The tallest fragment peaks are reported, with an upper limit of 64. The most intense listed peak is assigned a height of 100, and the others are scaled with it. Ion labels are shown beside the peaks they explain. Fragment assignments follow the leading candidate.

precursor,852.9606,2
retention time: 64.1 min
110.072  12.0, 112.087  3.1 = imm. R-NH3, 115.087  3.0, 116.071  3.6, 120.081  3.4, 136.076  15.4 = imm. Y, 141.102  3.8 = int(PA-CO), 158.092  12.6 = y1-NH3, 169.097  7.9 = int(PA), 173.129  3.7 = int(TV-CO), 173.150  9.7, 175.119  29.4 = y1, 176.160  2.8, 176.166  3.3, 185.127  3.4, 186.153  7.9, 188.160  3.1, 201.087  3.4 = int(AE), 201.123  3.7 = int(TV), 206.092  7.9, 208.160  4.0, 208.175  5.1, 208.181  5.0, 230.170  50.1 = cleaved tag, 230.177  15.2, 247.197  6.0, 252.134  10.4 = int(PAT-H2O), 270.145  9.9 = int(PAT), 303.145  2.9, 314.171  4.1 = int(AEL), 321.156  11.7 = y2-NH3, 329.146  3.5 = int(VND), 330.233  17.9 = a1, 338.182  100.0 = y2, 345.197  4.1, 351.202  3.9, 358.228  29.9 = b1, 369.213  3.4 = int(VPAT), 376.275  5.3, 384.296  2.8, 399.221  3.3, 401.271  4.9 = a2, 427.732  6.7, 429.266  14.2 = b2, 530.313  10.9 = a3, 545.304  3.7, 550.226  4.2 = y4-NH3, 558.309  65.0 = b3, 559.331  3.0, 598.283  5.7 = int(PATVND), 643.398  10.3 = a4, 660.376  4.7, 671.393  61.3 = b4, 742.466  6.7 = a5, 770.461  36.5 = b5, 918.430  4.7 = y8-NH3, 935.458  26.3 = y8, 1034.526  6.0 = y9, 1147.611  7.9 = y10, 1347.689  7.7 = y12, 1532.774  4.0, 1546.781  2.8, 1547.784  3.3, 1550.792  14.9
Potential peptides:
1. [TMT6plex]-QAELVPATVNDYR, probability 0.99
Mods: a TMT 6/10/11-plex tag on the N-terminus; Precursor error: +1.2 ppm; Matched intensity: 79%; Bond coverage: 7 of 12; Protein: Small subunit processome component 20 homolog (UTP20, O75691); Residues: 681-693; Precursor neutral mass: 1703.907 Da

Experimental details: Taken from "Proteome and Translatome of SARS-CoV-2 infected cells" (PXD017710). Species sampled: Homo sapiens. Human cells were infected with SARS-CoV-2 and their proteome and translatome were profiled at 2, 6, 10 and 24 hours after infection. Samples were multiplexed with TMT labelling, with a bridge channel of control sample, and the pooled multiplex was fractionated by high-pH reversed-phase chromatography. Experimental condition: run type: fraction series; material: cells; fraction: 2. Digestion of the proteins employed trypsin. MS instrument: Q Exactive HF | fragmentation: HCD.